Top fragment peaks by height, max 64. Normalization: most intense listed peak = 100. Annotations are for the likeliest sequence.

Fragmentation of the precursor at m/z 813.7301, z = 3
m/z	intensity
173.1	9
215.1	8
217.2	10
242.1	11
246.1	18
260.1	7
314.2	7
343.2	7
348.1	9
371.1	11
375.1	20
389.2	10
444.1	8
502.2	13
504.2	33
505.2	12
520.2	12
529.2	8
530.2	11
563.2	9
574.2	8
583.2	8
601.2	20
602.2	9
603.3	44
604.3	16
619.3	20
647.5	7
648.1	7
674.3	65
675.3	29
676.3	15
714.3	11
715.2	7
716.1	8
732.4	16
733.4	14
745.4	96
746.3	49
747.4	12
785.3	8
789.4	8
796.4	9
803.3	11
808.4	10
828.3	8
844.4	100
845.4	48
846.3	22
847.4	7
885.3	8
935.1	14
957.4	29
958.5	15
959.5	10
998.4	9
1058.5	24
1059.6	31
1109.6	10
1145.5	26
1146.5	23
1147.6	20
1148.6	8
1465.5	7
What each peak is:
246.1,y2
375.1,y3
504.2,y4
603.3,y5
674.3,y6
745.4,y7
844.4,y8
957.4,y9
1058.5,y10
1145.5,y11
173.1,b2
260.1,b3
389.2,b4
520.2,b5
619.3,b6
732.4,b7
803.3,b8
574.2,b11++
648.1,b12++
242.1,b3-H2O
371.1,b4-H2O
502.2,b5-H2O
601.2,b6-H2O
714.3,b7-H2O
785.3,b8-H2O
1465.5,b14-NH3
789.4,b15-H2O++
505.2,y4 13C
602.2,b6-H2O 13C
604.3,y5 13C
675.3,y6 13C
746.3,y7 13C
845.4,y8 13C
958.5,y9 13C
1146.5,y11 13C
Proposed peptides:
  TASEMVLADDNFSTIVAAVEEGR(me), 60%
  TASEMVLADDNFSTIVAAVEE(me)GR, 25%
  TASEMVLADDNFSTIVAAVE(me)EGR, 5%
The site of the modification is ambiguous.

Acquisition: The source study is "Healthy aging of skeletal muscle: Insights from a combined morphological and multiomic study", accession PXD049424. Sample: Homo sapiens. Experimental condition: material: skeletal muscle biopsy; clinical group: healthy (no neuromuscular disorder); extract: whole tissue protein lysate, tryptic digest. The proteins were cleaved with trypsin. Tandem mass spectra were obtained on Orbitrap Fusion Lumos by means of HCD fragmentation. MS2 resolution: low (0.5 m/z tolerance).